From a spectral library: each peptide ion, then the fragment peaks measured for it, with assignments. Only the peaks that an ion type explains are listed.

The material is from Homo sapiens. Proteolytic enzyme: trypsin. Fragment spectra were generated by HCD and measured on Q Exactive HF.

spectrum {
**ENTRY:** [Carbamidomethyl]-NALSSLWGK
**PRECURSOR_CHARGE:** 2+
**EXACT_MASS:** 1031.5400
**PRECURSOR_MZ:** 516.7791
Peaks
picco 790.443 int. 240 (y7);
picco 677.361 int. 509 (y6);
picco 590.329 int. 165 (y5);
picco 390.213 int. 582 (y3);
picco 339.168 int. 80 (b3-NH3);
picco 288.156 int. 90 (int. LSS);
picco 270.144 int. 173 (int. LSS-H2O);
picco 243.109 int. 581 (b2);
picco 226.082 int. 166 (b2-NH3);
picco 215.114 int. 820 (a2);
picco 204.134 int. 401 (y2);
picco 186.124 int. 88 (y2-H2O);
picco 172.072 int. 422 (b1);
picco 159.092 int. 347 (immonium W);
picco 147.113 int. 160 (y1);
picco 144.077 int. 491 (a1);
picco 130.086 int. 94 (y1-NH3);
picco 129.102 int. 256 (y1-H2O);
picco 86.097 int. 999 (immonium L/I);
picco 84.081 int. 175 (immonium K-NH3)
}
Probability: 0.85